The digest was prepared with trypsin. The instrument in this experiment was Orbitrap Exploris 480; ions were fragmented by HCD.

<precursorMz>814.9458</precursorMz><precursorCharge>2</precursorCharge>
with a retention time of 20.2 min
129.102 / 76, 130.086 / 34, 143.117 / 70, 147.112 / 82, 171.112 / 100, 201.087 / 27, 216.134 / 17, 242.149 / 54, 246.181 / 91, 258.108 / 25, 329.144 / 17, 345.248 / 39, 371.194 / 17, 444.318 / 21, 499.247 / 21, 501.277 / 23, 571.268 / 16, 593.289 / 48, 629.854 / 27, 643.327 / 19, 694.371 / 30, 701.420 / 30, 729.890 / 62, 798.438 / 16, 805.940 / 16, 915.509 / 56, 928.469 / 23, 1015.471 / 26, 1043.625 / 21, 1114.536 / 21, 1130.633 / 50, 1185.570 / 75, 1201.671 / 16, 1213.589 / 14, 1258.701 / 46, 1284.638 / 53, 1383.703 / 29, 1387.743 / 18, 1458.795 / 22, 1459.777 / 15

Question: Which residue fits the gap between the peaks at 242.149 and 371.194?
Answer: The residue matching the gap of 129.045 is glutamate (E), residue mass 129.043.

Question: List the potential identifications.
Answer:
  AVAEGASKVDGAEVVVK (prob. 99%)

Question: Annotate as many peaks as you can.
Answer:
129.102 y1-H2O
130.086 y1-NH3
143.117 a2
147.112 y1
171.112 b2
201.087 AE internal
216.134 SK internal
242.149 b3
246.181 y2
258.108 AEG internal
329.144 AEGA internal
345.248 y3
371.194 b4
444.318 y4
499.247 b6
593.289 b13++
629.854 y13++
694.371 y14++
701.420 y7
729.890 y15++
798.438 y8-H2O
805.940 parent-H2O++
915.509 y9
928.469 b10
1043.625 y10
1130.633 y11
1185.570 b13
1201.671 y12
1258.701 y13
1284.638 b14
1383.703 b15
1387.743 y14
1458.795 y15

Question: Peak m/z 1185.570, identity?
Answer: The peak at m/z 1185.570 is b13: the first 13 residues (AVAEGASKVDGAE), charge 1+.

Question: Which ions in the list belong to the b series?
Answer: b2, b3, b4, b6, b10, b13, b14 and b15.

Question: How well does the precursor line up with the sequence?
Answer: Against the calculated m/z of 814.9463, the error is -0.6 ppm.